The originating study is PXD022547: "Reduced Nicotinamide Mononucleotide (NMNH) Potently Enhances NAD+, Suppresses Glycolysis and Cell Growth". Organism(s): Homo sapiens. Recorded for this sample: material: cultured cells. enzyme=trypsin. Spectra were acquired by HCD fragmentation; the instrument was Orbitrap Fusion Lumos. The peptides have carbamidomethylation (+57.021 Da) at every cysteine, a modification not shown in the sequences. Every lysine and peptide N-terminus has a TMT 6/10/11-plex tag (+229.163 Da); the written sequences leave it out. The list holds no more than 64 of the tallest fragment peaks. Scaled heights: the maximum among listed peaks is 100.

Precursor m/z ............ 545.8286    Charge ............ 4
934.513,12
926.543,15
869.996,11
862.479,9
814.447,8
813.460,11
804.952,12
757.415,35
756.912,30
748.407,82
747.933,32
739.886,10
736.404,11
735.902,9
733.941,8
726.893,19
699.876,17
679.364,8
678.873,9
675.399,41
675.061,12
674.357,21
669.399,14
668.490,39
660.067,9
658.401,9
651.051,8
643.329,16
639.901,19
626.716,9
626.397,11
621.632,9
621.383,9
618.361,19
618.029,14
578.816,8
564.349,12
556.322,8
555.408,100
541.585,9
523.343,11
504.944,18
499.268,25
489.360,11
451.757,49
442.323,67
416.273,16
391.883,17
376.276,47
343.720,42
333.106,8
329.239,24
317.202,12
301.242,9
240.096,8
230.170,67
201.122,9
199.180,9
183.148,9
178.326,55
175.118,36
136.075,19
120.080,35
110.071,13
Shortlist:
1) VLLLPLERDSELLRER (prob. 0.99)
Formula: C94[13C]4H171N26[15N]O28 | Error: -1.8 ppm | Intensity explained: 52% | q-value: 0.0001 | Taxon: Homo sapiens | Precursor neutral mass: 2179.285 Da | Residues whose order the peaks leave open: P5-E7, R8-D9, S10-E11, L12-E15
Assigned peaks: 175.12 -> y1 +R, 343.72 -> y5²⁺, 451.76 -> y7²⁺ +SE, 391.88 -> y9³⁺ +RD, 756.91 -> y12²⁺ +PLE, 504.94 -> y12³⁺, 813.46 -> y13²⁺ +L, 870.00 -> y14²⁺ +L, 926.54 -> y15²⁺ +L, 618.03 -> y15³⁺, 329.24 -> b1 +V, 442.32 -> b2 +L, 555.41 -> b3 +L, 668.49 -> b4 +L, 639.90 -> b9²⁺, 747.93 -> b11²⁺ +SE, 669.40 -> b15³⁺, 556.32 -> y4-NH3, 643.33 -> y10-NH3²⁺, 699.88 -> y11-NH3²⁺, 301.24 -> a1, 230.17 -> intact tag, 618.36 -> y15³⁺ isotope, 757.42 -> y12²⁺ isotope